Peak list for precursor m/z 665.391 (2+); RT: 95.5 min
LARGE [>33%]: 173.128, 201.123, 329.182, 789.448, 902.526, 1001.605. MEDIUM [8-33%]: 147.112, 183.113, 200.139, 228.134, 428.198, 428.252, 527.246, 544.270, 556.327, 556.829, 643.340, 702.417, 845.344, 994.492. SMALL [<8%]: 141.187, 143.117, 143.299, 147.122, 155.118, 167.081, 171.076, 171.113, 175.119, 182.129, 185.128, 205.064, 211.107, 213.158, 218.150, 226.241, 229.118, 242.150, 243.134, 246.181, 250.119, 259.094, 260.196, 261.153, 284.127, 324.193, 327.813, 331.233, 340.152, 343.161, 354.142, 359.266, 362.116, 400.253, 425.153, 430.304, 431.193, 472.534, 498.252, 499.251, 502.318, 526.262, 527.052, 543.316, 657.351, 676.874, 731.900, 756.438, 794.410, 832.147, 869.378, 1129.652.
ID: SIQVISSANALVK, 0.99
Chemical formula: C58H104N16O19
Monoisotopic mass: 1328.7664 Da
Intensity explained: 69%
Bond coverage: 9 of 12
Residues the ladder does not order: S1-I2, S7-N9
Ions assigned:
mz,ion
329.182,b3
789.448,y8
902.526,y9
173.128,a2
201.123,b2
1001.605,y10
702.417,y7
200.139,int QV-CO
428.252,b4
228.134,int QV
147.112,y1
556.829,y11-NH3^2+
556.327,y11-H2O^2+
183.113,b2-H2O
1129.652,y11
242.150,int IQ
359.266,y3
430.304,y4
400.253,a4
246.181,y2
185.128,int AL
213.158,int VI

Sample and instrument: Conditions of this sample: organism: Bdellovibrio bacteriovorus; material: cells; extract: whole cell extract; method: Q Exactive, HCD, 120 min gradient. Proteolysis: trypsin. Fragmentation was done with HCD.